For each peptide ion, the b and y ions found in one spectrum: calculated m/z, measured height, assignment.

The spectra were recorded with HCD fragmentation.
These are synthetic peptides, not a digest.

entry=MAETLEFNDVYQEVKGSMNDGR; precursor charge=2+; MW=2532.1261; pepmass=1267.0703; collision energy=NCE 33
 ProductMz     height annotation
--------------------------------
   175.119         11         y1
   232.140         53         y2
   347.167         11         y3
   461.210         18         y4
   592.251         18         y5
   679.283         19         y6
   736.304        100         y7
   936.413         68         b8
  1669.741          9        b14

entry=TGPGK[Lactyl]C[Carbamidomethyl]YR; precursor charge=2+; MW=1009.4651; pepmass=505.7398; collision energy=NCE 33
 ProductMz     height annotation
--------------------------------
   159.076          5         b2
   175.119        100         y1
   256.129          4         b3
   313.151          9         b4
   338.182          6         y2

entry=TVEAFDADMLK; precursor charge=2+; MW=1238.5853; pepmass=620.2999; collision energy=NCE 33
 ProductMz     height annotation
--------------------------------
   147.113         86         y1
   201.123         55         b2
   260.197         41         y2
   330.166         49         b3
   506.264        100         y4
   577.301         23         y5

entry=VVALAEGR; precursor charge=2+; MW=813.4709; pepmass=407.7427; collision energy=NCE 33
 ProductMz     height annotation
--------------------------------
   175.119         12         y1
   199.144         27         b2
   232.140         22         y2
   270.181          7         b3
   273.156          1      y5^2+
   361.183          5         y3
   432.220         24         y4
   545.304         21         y5
   616.341        100         y6
   715.410         12         y7

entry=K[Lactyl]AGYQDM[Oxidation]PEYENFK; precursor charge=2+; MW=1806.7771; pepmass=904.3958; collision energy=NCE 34
 ProductMz     height annotation
--------------------------------
   147.113         28         y1
   272.160         33         b2
   294.181         19         y2
   329.182        100         b3
   408.224         28         y3
   537.267         21         y4
   700.330         27         y5
   735.331          9         b6
   926.425         50         y7

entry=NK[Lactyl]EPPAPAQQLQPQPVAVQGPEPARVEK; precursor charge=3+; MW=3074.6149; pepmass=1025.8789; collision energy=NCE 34
 ProductMz     height annotation
--------------------------------
   147.113         14         y1
   315.166         96         b2
   444.209         50         b3
   699.415         22         y6
   982.532         23         y9
  1316.714        100     y25^2+
  1701.928         24        y16

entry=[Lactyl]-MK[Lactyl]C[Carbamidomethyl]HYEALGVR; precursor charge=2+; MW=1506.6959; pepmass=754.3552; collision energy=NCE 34
 ProductMz     height annotation
--------------------------------
   175.119         89         y1
   274.187          7         y2
   331.209         24         y3
   404.185         53         b2
   444.293         11         y4
   472.751         30      y8^2+
   515.330         43         y5
   532.712          6      b7^2+
   644.373         47         y6
   807.436        100         y7
   944.495         57         y8

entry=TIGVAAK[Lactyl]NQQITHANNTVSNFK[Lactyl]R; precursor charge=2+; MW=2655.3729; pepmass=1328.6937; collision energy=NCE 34
 ProductMz     height annotation
--------------------------------
   175.119         36         y1
   215.139         16         b2
   272.160         29         b3
   371.229          8         b4
   375.235         16         y2
   442.266          7         b5
   522.303         13         y3
   636.346          9         y4
   723.378         44         y5
   822.447         16         y6
   923.495         26         y7
  1037.537         25         y8
  1072.546         15     y17^2+
  1083.579         12        b10
  1108.064         24     y18^2+
  1143.583         10     y19^2+
  1151.580         46         y9
  1196.663          9        b11
  1221.628         27     y21^2+
  1222.617         72        y10
  1359.676         58        y11
  1434.770         17        b13
  1460.724        100        y12
  1573.808         30        y13
  1701.867         18        y14
  1943.968         21        y16